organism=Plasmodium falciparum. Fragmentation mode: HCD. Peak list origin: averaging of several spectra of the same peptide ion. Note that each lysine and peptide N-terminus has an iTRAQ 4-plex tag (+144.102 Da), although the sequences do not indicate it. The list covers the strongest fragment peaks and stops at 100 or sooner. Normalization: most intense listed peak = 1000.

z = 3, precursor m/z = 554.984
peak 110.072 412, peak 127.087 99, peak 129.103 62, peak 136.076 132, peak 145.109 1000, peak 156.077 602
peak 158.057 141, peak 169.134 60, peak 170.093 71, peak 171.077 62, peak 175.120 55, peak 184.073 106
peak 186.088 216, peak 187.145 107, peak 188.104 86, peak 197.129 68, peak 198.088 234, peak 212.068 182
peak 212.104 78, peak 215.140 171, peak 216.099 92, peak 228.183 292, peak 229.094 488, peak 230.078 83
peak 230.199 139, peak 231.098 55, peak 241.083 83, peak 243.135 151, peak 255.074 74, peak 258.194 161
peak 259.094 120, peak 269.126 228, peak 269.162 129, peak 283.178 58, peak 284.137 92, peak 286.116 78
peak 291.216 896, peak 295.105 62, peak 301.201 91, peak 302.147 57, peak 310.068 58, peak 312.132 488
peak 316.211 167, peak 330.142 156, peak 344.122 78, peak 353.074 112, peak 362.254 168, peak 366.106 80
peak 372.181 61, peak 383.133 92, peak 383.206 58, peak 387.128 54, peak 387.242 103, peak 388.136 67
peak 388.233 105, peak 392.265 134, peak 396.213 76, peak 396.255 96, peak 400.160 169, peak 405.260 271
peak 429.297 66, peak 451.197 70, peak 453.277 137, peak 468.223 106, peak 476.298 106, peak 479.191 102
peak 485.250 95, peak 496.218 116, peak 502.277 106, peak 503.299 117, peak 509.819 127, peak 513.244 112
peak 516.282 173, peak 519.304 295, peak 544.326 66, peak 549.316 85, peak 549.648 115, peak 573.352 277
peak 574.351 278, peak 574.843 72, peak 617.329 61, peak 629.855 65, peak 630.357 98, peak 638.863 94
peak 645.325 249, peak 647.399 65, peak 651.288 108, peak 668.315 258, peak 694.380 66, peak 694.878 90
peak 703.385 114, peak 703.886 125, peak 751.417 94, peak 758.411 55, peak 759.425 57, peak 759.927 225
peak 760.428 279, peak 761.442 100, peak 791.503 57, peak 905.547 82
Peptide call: LEEEINKNNK (high, 99%)
Mods: only the fixed ones | Formula: C63[13C]9H123N18[15N]3O23 | Monoisotopic mass: 1661.9314 Da | Intensity explained: 34%
Annotation:
291.216 → y1
405.260 → y2
519.304 → y3
791.503 → y4
396.255 → y4++
905.547 → y5
453.277 → y5++
509.819 → y6++
638.863 → y8++
703.385 → y9++
258.194 → b1
387.242 → b2
516.282 → b3
645.325 → b4
758.411 → b5
629.855 → b8++
388.233 → y2-NH3
502.277 → y3-NH3
694.380 → y9-H2O++
694.878 → y9-NH3++
230.199 → a1
617.329 → a4
549.316 → p-NH3+++
372.181 → internal EEI
388.136 → internal EEE
145.109 → whole tag
549.648 → p-NH3+++ M+1
630.357 → b8++ M+1
703.886 → y9++ M+1